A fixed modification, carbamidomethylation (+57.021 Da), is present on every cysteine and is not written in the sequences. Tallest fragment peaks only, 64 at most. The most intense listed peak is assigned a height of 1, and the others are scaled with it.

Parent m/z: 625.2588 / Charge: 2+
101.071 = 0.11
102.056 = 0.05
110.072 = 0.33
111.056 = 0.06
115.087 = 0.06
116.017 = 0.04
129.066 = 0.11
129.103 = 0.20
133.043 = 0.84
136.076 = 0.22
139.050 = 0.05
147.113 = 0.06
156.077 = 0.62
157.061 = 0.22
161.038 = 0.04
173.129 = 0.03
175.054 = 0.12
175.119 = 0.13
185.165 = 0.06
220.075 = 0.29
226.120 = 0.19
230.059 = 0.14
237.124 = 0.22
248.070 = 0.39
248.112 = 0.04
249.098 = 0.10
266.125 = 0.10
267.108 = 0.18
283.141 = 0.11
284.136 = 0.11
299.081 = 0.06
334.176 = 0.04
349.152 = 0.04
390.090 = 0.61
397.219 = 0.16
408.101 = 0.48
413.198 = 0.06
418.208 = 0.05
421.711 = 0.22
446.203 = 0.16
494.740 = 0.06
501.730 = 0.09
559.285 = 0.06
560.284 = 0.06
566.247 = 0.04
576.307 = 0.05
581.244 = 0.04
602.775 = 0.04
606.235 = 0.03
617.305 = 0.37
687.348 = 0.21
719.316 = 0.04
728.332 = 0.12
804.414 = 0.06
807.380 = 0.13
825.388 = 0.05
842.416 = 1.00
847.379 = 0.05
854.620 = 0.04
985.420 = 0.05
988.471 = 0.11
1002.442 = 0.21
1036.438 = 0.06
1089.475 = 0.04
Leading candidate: CSCPQGYLQH
P(correct): 0.99
Theoretical neutral mass: 1248.5016 Da; Precursor error: +1.2 ppm; Species: Homo sapiens; Residues whose order the peaks leave open: P4-Q5
What each peak is:
| m/z | ion |
|---|---|
| 156.077 | y1 |
| 284.136 | y2 |
| 397.219 | y3 |
| 560.284 | y4 |
| 617.305 | y5 |
| 842.416 | y7 |
| 421.711 | y7++ |
| 1002.442 | y8 |
| 501.730 | y8++ |
| 1089.475 | y9 |
| 248.070 | b2 |
| 408.101 | b3 |
| 266.125 | y2-H2O |
| 267.108 | y2-NH3 |
| 728.332 | y6-NH3 |
| 825.388 | y7-NH3 |
| 413.198 | y7-NH3++ |
| 985.420 | y8-NH3 |
| 230.059 | b2-H2O |
| 390.090 | b3-H2O |
| 133.043 | a1 |
| 220.075 | a2 |
| 226.120 | PQ internal |
| 283.141 | PQG internal |
| 334.176 | GYL internal |
| 349.152 | QGY internal |
| 446.203 | PQGY internal |
| 559.285 | PQGYL internal |
| 687.348 | PQGYLQ internal |
| 101.071 | immonium Q |
| 110.072 | immonium H |
| 136.076 | immonium Y |

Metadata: Source species: Homo sapiens. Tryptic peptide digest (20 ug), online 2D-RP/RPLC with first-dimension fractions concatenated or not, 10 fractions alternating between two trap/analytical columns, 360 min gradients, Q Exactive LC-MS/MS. Recorded for this sample: fraction: 08. Spectra were acquired by HCD fragmentation.